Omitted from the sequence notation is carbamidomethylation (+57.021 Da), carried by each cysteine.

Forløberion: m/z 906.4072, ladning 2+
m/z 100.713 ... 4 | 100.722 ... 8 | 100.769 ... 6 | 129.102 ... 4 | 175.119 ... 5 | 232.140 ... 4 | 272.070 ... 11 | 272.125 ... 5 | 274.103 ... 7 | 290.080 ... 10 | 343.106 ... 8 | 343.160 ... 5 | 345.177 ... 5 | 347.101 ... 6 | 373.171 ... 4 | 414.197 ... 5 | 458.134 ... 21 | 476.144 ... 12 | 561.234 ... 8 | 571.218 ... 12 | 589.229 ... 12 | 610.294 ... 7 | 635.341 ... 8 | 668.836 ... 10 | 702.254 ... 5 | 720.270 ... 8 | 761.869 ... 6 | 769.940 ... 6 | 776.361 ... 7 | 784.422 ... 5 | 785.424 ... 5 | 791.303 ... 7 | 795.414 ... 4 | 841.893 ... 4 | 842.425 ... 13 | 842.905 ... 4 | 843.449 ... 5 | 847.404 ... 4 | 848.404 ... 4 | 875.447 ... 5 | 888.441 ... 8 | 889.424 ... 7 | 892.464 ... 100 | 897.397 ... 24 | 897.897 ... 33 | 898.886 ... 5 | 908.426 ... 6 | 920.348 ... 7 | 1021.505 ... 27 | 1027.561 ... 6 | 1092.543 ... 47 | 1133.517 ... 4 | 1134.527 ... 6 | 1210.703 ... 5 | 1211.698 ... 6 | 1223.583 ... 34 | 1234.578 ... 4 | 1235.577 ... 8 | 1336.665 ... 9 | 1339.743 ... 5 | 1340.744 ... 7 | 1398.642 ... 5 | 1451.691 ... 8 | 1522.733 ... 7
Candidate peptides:
1) ECADLMAEPGKNTYGR, almost certain, 99%
Modifications: only the fixed ones
Mass error: +1.1 ppm
Share of listed intensity explained: 69%
Backbone bonds with an ion: 11 of 15
Neutral mass: 1810.800 Da
Order not fixed by the main ion series: E1-C2, G10-K11, N12-Y14
Fragment ions:
- y1+, 175.119
- y2+, 232.140
- b2-H2O+, 272.070
- b2+, 290.080
- b3-H2O+, 343.106
- CAD internal, 347.101
- b4-H2O+, 458.134
- b4+, 476.144
- a5+, 561.234
- b5-H2O+, 571.218
- b5+, 589.229
- y5+, 610.294
- y12++, 668.836
- b6-H2O+, 702.254
- b6+, 720.270
- y14++, 761.869
- b7+, 791.303
- y7+, 795.414
- y8+, 892.464
- parent-H2O++, 897.397
- parent-NH3++, 897.897
- b8+, 920.348
- y9+, 1021.505
- y10+, 1092.543
- y11+, 1223.583
- y12+, 1336.665
- y13+, 1451.691
- y14+, 1522.733

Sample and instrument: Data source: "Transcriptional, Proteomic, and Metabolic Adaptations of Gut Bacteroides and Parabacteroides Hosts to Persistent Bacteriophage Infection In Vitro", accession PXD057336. Digestion protease: trypsin. Fragmentation by HCD; spectra measured on Orbitrap Exploris 480.